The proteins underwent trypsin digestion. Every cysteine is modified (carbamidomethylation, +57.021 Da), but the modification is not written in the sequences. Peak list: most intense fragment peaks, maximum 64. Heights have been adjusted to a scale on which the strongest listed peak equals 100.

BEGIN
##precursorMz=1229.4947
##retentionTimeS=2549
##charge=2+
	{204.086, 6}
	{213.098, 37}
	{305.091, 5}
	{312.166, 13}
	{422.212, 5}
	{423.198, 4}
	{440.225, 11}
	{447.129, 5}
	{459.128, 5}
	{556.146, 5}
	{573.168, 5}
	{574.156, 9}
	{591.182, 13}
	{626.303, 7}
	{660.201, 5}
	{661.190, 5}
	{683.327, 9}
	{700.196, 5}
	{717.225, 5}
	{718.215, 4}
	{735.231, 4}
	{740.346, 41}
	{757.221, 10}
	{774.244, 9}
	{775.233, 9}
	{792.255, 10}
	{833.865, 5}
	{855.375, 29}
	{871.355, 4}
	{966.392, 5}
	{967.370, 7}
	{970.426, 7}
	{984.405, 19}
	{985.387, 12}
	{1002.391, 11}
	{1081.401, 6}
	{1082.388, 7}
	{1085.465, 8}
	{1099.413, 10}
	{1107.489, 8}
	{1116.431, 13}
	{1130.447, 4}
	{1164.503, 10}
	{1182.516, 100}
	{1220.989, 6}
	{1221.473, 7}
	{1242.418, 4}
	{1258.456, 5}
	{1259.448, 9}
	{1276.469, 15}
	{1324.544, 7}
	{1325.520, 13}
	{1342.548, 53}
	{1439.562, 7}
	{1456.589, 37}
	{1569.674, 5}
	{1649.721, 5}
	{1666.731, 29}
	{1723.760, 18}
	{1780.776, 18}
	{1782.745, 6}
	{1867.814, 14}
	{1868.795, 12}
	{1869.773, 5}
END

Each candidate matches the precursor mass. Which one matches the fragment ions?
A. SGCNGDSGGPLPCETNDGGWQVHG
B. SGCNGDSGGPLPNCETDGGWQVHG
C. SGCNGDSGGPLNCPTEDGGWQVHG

Answer: C
For the b and y ions, the match counts are 19 for A, 20 for B and 24 for C.

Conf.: firm
Ion assignments:
y2 +HG: 213.10
y3 +V: 312.17
y4 +Q: 440.23
y5 +W: 626.30
y6 +G: 683.33
y7 +G: 740.35
y8 +D: 855.38
y10 +TE: 1085.47
y11 +P: 1182.52
y12 +C: 1342.55
y13 +N: 1456.59
y14 +L: 1569.67
y15 +P: 1666.73
y15 2+: 833.87
y16 +G: 1723.76
y17 +G: 1780.78
y18 +S: 1867.81
b3 +SGC: 305.09
b6 +NGD: 591.18
b8 +SG: 735.23
b9 +G: 792.26
b11 +PL: 1002.39
b12 +N: 1116.43
b13 +C: 1276.47
y4-H2O: 422.21
y4-NH3: 423.20
y11-H2O: 1164.50
y12-H2O: 1324.54
y12-NH3: 1325.52
y13-NH3: 1439.56
b5-NH3: 459.13
b6-H2O: 573.17
b6-NH3: 574.16
b7-H2O: 660.20
b7-NH3: 661.19
b8-H2O: 717.23
b8-NH3: 718.22
b9-H2O: 774.24
b9-NH3: 775.23
b12-NH3: 1099.41
b13-H2O: 1258.46
b13-NH3: 1259.45
precursor-NH3 2+: 1220.99
internal CNGD: 447.13